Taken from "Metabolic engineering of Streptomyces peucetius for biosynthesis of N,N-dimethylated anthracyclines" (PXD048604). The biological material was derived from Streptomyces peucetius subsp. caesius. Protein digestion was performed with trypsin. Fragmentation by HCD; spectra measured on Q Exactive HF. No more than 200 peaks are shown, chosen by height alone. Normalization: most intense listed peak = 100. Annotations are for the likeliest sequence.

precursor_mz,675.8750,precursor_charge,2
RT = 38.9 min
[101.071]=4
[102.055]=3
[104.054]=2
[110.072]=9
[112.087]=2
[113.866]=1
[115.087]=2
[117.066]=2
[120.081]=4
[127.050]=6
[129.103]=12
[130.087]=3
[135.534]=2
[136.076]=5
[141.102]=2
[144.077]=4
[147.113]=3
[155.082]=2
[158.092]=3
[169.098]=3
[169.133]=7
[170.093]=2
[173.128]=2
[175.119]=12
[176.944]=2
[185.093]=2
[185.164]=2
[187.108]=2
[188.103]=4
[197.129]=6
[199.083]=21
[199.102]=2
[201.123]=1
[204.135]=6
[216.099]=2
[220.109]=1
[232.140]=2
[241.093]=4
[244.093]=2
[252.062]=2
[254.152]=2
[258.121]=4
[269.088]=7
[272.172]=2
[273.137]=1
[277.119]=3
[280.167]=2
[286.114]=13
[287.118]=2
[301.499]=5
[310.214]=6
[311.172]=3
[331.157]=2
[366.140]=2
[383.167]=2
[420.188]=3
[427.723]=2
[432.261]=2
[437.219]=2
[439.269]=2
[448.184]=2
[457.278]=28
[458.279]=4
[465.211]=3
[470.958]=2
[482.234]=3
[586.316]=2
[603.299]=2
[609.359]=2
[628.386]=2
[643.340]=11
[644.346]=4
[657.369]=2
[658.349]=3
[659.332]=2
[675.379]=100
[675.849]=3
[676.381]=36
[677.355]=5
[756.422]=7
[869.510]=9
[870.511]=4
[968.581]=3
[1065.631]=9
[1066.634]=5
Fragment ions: y1 = 147.113, y2 = 204.135, y5 = 457.278, y6 = 586.316, y7 = 643.340, y8 = 756.422, y9 = 869.510, y10 = 968.581, y11 = 1065.631, b2 = 286.114, b3 = 383.167, b4 = 482.234, y1-H2O = 129.103, y1-NH3 = 130.087, y2-NH3 = 187.108, b2-NH3 = 269.088, b3-NH3 = 366.140, b4-NH3 = 465.211, a1 = 144.077, a2 = 258.121, int PGV = 254.152, int PVL = 310.214, int NPV = 311.172, int PVLIGE = 609.359, imm(E) = 102.055, b2 M+1 = 287.118, y5 M+1 = 458.279, y7 M+1 = 644.346, y9 M+1 = 870.511, y11 M+1 = 1066.634
Sequence: (cam)-NNPVLIGEPGVGK
ID confidence: 55%
Precursor neutral mass: 1349.735 Da